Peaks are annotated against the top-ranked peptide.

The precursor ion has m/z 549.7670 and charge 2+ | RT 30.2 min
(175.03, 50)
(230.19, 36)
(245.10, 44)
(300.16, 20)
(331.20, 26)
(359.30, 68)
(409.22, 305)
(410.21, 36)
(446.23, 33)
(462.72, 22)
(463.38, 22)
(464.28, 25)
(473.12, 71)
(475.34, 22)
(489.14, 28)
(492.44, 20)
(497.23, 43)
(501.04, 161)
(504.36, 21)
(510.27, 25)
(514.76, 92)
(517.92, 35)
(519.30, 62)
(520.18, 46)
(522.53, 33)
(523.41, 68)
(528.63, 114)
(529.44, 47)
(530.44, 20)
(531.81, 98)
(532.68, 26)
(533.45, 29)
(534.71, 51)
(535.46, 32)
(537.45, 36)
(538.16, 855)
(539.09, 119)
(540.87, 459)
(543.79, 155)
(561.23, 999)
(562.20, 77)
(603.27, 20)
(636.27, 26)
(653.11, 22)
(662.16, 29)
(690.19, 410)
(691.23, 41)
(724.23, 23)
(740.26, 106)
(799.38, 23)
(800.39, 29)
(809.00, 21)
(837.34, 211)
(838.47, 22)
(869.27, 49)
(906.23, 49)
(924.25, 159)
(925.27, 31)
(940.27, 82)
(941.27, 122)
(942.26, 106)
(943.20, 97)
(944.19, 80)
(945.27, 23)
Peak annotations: 175.03 y1; 409.22 y3; 538.16 y4; 653.11 y5; 740.26 y6; 359.30 b1; 446.23 b2; 561.23 b3; 690.19 b4; 837.34 b5; 924.25 b6; 245.10 y2-NH3; 636.27 y5-NH3; 331.20 a1; 540.87 prec-H2O²⁺; 410.21 y3 M+1; 539.09 y4 M+1; 562.20 b3 M+1; 691.23 b4 M+1; 838.47 b5 M+1; 925.27 b6 M+1
Ranked matches: {"[TMT6plex]-ESDEFSR": "99%"}
Modified residues: a TMT 6/10/11-plex tag on the N-terminus | Calculated monoisotopic mass: 1097.5192 Da | Matched intensity: 65% | Backbone bonds with an ion: 6 of 6 | Protein: Teneurin-2 (Tenm2, Q9WTS5) | Position in protein: 68-74 | Organism: Mus musculus | Measured neutral mass: 1097.519 Da | Order taken from the database: none

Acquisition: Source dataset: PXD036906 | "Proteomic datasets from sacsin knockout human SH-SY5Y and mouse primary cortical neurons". The sample derives from Mus musculus. Protease for the digest: trypsin. Fragmentation method: CID. Fragment m/z values are accurate only to about 0.5.